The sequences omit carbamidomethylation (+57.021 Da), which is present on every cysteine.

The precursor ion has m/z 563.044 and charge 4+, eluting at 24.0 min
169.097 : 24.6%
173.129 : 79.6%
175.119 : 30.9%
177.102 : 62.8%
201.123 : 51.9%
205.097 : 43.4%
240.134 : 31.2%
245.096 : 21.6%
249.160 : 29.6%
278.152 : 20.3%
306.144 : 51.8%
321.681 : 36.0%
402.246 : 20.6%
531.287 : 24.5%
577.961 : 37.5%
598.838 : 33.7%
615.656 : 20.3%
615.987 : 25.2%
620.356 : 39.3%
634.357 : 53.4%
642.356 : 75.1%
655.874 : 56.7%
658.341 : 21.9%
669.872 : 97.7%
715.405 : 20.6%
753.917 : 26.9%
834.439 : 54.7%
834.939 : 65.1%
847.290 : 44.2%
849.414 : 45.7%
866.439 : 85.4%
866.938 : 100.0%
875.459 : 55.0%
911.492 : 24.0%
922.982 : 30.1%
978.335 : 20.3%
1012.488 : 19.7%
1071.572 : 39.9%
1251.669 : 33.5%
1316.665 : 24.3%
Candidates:
1. VTGFLGSGSKPM[Oxidation]PVSEKEVQR [90%]
Formula: C97H161N27O32S; Explained intensity: 58%; Bonds covered: 9 of 20; Source protein: Transcription termination/antitermination protein NusG (nusG, A0A0H3CCY8)
Explained peaks:
m/z 866.938: y16^2+ isotope
m/z 866.439: y16^2+
m/z 173.129: a2
m/z 642.356: y5-NH3
m/z 834.939: y16-CH4SO^2+ isotope
m/z 875.459: y7
m/z 834.439: y16-CH4SO^2+
m/z 201.123: b2
m/z 306.144: int(TGF)
m/z 1071.572: y9
m/z 577.961: y16^3+
m/z 321.681: y5-NH3^2+
m/z 1251.669: y11-CH4SO
m/z 240.134: b3-H2O
m/z 175.119: y1
m/z 922.982: y17^2+
m/z 615.987: y17^3+ isotope
m/z 531.287: y4
m/z 658.341: y11^2+
m/z 402.246: y3
m/z 615.656: y17^3+

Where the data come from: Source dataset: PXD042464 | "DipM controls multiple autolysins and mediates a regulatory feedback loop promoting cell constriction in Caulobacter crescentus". The sample material stems from Caulobacter vibrioides. Conditions of this sample: strain: NA1000 derivative; material: cells; extract: anti-FLAG co-immunoprecipitation after formaldehyde crosslinking. Digestion protease: trypsin. Precursors were fragmented using HCD; instrument: Q Exactive Plus.